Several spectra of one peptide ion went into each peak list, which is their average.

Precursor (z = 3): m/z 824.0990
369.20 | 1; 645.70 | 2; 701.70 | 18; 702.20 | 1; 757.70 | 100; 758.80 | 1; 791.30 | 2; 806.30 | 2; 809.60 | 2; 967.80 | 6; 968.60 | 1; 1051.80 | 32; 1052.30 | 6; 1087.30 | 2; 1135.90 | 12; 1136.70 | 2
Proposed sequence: VTPAPAPAPESEPSKPSIAPSQPSK (about even)
Annotation:
| m/z | ion |
|---|---|
| 369.20 | b4 |
| 701.70 | y21^3 |
| 757.70 | y23^3 |
| 967.80 | y19^2 |
| 1051.80 | y21^2 |
| 1135.90 | y23^2 |

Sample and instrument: Derived from Schizosaccharomyces pombe. Fragmentation used: CID. MS2 resolution: low (0.5 m/z tolerance).